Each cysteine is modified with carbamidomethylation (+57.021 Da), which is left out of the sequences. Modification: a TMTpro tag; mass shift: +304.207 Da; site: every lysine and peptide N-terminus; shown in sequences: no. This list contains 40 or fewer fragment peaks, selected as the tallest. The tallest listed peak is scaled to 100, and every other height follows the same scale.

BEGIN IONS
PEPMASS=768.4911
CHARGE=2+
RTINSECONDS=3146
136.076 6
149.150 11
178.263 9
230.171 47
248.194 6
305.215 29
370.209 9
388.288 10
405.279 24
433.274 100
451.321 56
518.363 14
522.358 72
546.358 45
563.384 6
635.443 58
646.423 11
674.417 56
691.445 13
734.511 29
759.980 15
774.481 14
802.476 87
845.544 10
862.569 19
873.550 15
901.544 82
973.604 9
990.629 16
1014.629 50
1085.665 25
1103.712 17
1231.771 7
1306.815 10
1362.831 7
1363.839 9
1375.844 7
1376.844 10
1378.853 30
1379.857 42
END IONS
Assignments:
451.321,y1 +K
522.358,y2 +A
635.443,y3 +I
734.511,y4 +V
862.569,y5 +Q
990.629,y6 +Q
1103.712,y7 +L
433.274,b1 +Q
546.358,b2 +L
674.417,b3 +Q
802.476,b4 +Q
901.544,b5 +V
1014.629,b6 +I
1085.665,b7 +A
845.544,y5-NH3
973.604,y6-NH3
405.279,a1
518.363,a2
646.423,a3
774.481,a4
873.550,a5
759.980,precursor-NH3++
370.209,int. LQQ
305.215,intact tag
Leading candidate: QLQQVIAK
Confidence: 0.99
Mods: only the fixed ones; Molecular formula: C57[13C]14H124N14[15N]4O18; Intensity explained: 79%; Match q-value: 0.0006

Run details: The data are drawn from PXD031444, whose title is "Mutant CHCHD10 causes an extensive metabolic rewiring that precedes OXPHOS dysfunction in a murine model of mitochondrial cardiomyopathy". The sample analysed here came from Mus musculus. Recorded for this sample: material: heart. Proteins were proteolysed with trypsin. Instrument: Orbitrap Fusion Lumos (fragmentation by HCD).